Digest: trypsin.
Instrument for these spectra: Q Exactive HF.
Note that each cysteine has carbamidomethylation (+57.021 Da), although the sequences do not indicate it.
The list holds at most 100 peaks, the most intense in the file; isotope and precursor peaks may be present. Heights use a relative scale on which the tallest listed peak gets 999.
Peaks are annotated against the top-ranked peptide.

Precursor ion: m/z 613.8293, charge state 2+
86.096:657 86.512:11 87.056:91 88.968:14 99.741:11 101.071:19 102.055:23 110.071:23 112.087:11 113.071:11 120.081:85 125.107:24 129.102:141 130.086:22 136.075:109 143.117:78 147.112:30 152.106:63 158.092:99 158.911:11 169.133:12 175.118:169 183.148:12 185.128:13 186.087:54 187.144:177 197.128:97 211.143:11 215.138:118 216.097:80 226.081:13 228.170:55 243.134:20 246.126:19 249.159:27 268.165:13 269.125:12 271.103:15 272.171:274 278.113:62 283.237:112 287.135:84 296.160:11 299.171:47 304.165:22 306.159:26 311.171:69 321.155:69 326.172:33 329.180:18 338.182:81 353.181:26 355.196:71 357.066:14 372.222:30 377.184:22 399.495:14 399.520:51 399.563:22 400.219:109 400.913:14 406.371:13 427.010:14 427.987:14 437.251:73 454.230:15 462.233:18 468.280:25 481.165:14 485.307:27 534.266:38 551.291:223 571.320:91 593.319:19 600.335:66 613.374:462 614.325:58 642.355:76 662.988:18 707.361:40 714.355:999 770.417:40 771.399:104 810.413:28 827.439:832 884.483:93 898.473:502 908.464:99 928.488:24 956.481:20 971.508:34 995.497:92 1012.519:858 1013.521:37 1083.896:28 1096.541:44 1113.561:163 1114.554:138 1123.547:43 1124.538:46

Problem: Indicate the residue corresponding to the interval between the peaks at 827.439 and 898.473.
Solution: For a gap of 71.034, the match is alanine (A), with residue mass 71.037.

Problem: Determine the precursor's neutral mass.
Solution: It is 1225.644 Da, since (m/z − 1.00728) × 2 gives that value.

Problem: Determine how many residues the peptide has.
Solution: A total of 10 residues.

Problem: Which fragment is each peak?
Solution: 175.118 is y1; 338.182 is y2; 437.251 is y3; 551.291 is y4; 714.355 is y5; 827.439 is y6; 898.473 is y7; 1012.519 is y8; 1113.561 is y9; 215.138 is b2; 329.180 is b3; 400.219 is b4; 158.092 is y1-NH3; 321.155 is y2-NH3; 534.266 is y4-NH3; 810.413 is y6-NH3; 995.497 is y8-NH3; 1096.541 is y9-NH3; 197.128 is b2-H2O; 311.171 is b3-H2O; 187.144 is a2; 372.222 is a4; 185.128 is int(AL); 186.087 is int(NA); 216.097 is int(TN); 269.125 is int(TNA-H2O); 278.113 is int(YN); 287.135 is int(TNA); 299.171 is int(NAL); 377.184 is int(YNV); 462.233 is int(NALY); 86.096 is immonium L/I; 87.056 is immonium N; 112.087 is immonium R-NH3; 136.075 is immonium Y

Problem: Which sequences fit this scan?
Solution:
  LTNALYNVYR (99%)
Probable second peptide in the scan: LTELEAPLADR/2 at m/z 614.33, with 571.320 is y5; 642.355 is y6; 771.399 is y7; 884.483 is y8; 1013.521 is y9